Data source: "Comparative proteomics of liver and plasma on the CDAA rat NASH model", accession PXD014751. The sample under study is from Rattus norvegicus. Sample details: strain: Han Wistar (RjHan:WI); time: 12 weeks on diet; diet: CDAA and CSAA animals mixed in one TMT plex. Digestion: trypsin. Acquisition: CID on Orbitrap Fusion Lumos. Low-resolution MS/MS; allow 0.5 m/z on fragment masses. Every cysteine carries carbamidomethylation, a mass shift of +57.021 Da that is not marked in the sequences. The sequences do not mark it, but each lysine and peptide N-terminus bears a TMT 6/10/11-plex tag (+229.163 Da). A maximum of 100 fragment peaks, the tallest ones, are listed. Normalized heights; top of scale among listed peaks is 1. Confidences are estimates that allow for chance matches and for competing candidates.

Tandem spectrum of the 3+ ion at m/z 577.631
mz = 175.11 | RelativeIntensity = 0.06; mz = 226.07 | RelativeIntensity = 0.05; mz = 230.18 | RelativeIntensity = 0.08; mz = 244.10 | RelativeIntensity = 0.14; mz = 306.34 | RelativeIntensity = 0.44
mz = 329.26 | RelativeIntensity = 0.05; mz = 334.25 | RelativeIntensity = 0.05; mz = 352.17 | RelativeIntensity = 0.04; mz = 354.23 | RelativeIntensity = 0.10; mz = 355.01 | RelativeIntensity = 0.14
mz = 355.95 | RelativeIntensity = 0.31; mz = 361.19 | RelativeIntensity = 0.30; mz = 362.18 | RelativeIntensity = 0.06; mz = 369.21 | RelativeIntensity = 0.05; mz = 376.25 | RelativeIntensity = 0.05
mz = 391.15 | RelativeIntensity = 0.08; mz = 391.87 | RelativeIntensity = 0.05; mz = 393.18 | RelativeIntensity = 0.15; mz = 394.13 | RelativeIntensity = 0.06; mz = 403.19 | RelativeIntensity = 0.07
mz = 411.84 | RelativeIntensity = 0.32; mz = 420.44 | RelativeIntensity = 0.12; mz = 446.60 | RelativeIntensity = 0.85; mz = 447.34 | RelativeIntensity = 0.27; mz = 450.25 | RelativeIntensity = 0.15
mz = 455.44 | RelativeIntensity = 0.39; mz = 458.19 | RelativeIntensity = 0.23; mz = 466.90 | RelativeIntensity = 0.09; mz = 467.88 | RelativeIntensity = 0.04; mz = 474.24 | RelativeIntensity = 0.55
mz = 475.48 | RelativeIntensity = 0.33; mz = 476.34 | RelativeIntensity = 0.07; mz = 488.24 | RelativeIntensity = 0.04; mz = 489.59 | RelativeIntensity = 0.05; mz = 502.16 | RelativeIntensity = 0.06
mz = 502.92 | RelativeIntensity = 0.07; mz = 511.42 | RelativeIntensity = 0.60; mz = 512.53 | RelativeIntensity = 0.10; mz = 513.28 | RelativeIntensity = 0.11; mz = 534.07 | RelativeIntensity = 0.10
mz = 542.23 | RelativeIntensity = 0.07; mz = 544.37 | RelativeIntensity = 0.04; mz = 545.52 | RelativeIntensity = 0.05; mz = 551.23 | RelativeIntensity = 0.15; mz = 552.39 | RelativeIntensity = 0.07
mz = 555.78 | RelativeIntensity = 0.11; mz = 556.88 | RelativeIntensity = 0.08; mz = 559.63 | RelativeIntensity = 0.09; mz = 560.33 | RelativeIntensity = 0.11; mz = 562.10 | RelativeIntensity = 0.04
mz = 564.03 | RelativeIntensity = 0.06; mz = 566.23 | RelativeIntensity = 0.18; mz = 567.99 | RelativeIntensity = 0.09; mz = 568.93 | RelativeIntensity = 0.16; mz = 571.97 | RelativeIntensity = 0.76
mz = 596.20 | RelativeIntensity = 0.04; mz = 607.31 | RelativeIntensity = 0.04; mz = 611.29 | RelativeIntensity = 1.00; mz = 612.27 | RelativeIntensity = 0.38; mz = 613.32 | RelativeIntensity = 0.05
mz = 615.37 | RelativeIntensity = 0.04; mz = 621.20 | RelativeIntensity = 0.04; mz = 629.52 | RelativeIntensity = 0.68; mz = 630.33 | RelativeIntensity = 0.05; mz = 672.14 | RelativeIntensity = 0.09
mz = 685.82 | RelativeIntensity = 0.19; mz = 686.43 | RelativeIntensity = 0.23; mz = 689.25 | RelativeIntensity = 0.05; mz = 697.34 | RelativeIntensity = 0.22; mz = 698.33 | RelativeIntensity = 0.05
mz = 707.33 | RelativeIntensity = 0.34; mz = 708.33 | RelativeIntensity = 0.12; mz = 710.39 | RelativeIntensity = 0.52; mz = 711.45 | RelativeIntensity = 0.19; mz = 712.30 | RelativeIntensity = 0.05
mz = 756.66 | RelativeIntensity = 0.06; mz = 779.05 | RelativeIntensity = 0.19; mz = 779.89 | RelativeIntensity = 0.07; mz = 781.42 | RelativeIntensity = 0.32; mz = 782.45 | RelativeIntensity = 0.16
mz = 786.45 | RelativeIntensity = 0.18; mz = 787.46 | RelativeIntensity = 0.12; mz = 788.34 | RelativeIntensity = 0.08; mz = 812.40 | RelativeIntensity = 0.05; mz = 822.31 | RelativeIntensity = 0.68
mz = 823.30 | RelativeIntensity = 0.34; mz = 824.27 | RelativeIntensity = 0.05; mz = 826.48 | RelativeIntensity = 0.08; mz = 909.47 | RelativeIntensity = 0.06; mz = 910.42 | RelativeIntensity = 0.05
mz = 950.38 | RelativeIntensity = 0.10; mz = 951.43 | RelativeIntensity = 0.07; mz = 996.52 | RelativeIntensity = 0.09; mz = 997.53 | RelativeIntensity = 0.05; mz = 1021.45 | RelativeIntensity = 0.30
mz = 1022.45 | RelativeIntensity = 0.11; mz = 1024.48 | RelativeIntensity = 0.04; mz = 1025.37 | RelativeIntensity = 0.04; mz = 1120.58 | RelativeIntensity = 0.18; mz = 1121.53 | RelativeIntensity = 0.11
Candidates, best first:
* YGEQDQAVHLWR (99%)
Mods: only the fixed ones
Bond coverage: 10 of 11
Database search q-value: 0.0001
Measured neutral mass: 1729.871 Da
Residues the ladder does not order: E3-Q4
Peak assignments:
y1: 175.11
y4^2: 306.34
y5^2: 355.95
y2: 361.19
y2 M+1: 362.18
y6^2: 391.15
b1: 393.18
b5^2: 411.84
b2: 450.25
y7^2: 455.44
b6-18^2: 466.90
y3: 474.24
b7^2: 511.42
a3: 551.23
precursor-18^3: 571.97
y4: 611.29
y4 M+1: 612.27
b9^2: 629.52
b10^2: 685.82
b4: 707.33
b4 M+1: 708.33
y5: 710.39
y5 M+1: 711.45
b11^2: 779.05
y6: 781.42
y6 M+1: 782.45
b5: 822.31
b5 M+1: 823.30
y7: 909.47
b6: 950.38
b6 M+1: 951.43
b7: 1021.45
b7 M+1: 1022.45
y8: 1024.48
b8: 1120.58
b8 M+1: 1121.53